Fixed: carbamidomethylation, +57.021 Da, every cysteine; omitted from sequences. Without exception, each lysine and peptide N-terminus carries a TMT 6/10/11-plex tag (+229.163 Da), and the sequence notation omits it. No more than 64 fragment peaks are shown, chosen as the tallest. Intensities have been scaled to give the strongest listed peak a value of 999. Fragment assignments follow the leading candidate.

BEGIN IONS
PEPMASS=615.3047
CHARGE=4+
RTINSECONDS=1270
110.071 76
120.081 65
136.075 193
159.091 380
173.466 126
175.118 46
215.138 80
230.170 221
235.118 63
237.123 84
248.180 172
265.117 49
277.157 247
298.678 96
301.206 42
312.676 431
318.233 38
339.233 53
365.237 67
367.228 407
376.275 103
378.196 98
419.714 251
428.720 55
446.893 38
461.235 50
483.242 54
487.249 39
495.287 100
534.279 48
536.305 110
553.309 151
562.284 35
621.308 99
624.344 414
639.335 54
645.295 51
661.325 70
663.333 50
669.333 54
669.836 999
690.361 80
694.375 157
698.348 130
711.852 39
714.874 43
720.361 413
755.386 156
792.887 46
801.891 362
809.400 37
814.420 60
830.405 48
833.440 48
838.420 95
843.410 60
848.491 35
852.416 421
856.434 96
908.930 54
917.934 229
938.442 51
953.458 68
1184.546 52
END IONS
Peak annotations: y1 +K 376.275; y2 +C 536.305; y4 +GT 694.375; y5 +D 809.400; y6 +E 938.442; y8 2+ +FR 621.308; y9 2+ +P 669.836; y9 3+ 446.893; y10 2+ +T 720.361; y11 2+ +Y 801.891; y12 2+ +T 852.416; y13 2+ +M 917.934; y14 2+ +A 953.458; b1 +H 367.228; b2 +W 553.309; b2 2+ 277.157; b3 +A 624.344; b3 2+ 312.676; b4 +M 755.386; b4 2+ 378.196; b5 +T 856.434; b5 2+ 428.720; y9-NH3 2+ 661.325; y10-NH3 2+ 711.852; y11-H2O 2+ 792.887; y12-H2O 2+ 843.410; y13-H2O 2+ 908.930; b5-H2O 838.420; b5-H2O 2+ 419.714; a1 339.233; int(TY-CO) 237.123; int(TY) 265.117; int(PFRED) 645.295; imm. H 110.071; imm. F 120.081; imm. Y 136.075; imm. W 159.091; cleaved tag 230.170
Candidate peptides:
1) HWAMTYTPFREDGTCK - very high, 99%
PTMs: only the fixed ones
Chemical formula: C104[13C]8H166N26[15N]2O30S2
Monoisotopic mass: 2457.1975 Da
Precursor error: -3.2 ppm
Share of listed intensity explained: 80%
Bonds covered: 13 of 15
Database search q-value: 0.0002
Source protein: Probable beta-glucosidase btgE (CTHT_0059730, G0SEU4)
Taxon: Chaetomium thermophilum
Stretches of unproven order: F9-R10, G13-T14

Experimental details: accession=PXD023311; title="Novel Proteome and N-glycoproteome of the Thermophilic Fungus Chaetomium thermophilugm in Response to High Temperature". Sampled organism(s): Thermochaetoides thermophila. The protease used was trypsin. MS/MS on Q Exactive Plus, fragmentation by HCD.